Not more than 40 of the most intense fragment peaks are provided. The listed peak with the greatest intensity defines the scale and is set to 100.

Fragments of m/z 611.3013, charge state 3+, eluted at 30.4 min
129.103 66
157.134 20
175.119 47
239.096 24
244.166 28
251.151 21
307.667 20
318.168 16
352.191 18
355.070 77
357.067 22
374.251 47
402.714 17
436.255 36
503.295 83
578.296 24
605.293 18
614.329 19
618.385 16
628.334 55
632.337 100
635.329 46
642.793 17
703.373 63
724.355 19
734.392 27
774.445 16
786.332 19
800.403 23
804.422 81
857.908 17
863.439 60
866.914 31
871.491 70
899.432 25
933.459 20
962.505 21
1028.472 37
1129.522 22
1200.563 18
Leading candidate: (pyro)-QEAGSRSSLETNGKGAEK (60%)
Fragment assignments:
129.10: y1-18
352.19: y7^2
402.71: y8^2
605.29: precursor-18^3
703.37: y7
786.33: b8
804.42: y8
899.43: b9
933.46: y9
1028.47: b10
1129.52: b11
Likely interfering peptide: HLQAQGVEVPSKDSLPK, charge 3, m/z 611.67; its peaks: y2 244.17, b2 251.15, b6 635.33, b7 734.39, b8 863.44, y8 871.49, b9 962.51

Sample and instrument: Taxonomy: Mus musculus. Experimental condition: strain: C2C12; material: myoblast cell protein extract; treatment: biotinylated lnc-GD2H RNA pulldown; extract: streptavidin RNA pulldown, excised gel band. Enzymatic digestion was performed using trypsin. The instrument used was Q Exactive.